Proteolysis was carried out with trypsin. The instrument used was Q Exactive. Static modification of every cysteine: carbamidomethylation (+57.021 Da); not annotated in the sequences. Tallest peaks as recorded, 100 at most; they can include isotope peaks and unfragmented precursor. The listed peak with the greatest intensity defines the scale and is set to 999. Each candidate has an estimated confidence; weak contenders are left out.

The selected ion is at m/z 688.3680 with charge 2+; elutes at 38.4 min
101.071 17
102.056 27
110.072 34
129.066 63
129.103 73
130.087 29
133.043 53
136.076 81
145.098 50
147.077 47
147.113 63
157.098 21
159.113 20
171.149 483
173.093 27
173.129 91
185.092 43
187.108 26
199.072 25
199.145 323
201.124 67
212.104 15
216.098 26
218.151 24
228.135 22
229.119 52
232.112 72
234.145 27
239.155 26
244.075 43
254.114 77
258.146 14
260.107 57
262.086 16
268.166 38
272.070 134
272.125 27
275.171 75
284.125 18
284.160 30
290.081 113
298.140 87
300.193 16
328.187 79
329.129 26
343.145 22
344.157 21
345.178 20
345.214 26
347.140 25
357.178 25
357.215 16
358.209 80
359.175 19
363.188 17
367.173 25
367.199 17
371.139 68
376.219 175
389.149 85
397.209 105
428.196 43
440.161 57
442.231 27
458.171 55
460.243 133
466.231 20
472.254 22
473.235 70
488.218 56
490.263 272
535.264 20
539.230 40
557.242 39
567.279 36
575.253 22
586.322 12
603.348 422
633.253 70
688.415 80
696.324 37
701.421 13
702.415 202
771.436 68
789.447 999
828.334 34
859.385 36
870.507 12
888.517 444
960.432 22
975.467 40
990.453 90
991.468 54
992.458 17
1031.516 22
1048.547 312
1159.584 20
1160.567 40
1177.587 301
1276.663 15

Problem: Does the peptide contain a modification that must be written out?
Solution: No modifications to list.

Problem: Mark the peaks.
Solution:
- y1 +K, 147.113
- y2 +A, 218.151
- y3 +G, 275.171
- y4 +T, 376.219
- y5 +N, 490.263
- y6 +I, 603.348
- y7 +V, 702.415
- y8 +S, 789.447
- y9 +V, 888.517
- y10 +C, 1048.547
- y11 +E, 1177.587
- y12 +V, 1276.663
- b2 +VV, 199.145
- b3 +E, 328.187
- b4 +C, 488.218
- y1-H2O, 129.103
- y1-NH3, 130.087
- y2-NH3, 201.124
- y3-NH3, 258.146
- y4-H2O, 358.209
- y5-H2O, 472.254
- y5-NH3, 473.235
- y6-NH3, 586.322
- y8-H2O, 771.436
- y9-H2O, 870.507
- y10-NH3, 1031.516
- y11-H2O, 1159.584
- y11-NH3, 1160.567
- a2, 171.149
- a3, 300.193
- int. GA-CO, 101.071
- int. GA, 129.066
- int. VS-CO, 159.113
- int. VS, 187.108
- int. NT, 216.098
- int. IN, 228.135
- int. VE, 229.119
- int. CV-CO, 232.112
- int. CV, 260.107
- int. EC-CO, 262.086
- int. EC-H2O, 272.070
- int. EC, 290.081
- int. CVS-H2O, 329.129
- int. NTGA, 344.157
- int. CVS, 347.140
- int. VEC-H2O, 371.139
- int. VEC, 389.149
- imm. E, 102.056
- imm. C(cam), 133.043

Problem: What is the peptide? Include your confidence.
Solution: VVECVSVINTGAK [99%]
Probable co-eluting peptide: TQHSVCDYNTYEGFESK (3+), giving y2 234.145, y3 363.188, b3 367.173, y5 567.279, y6 696.324, b7 828.334, y7 859.385, y8 960.432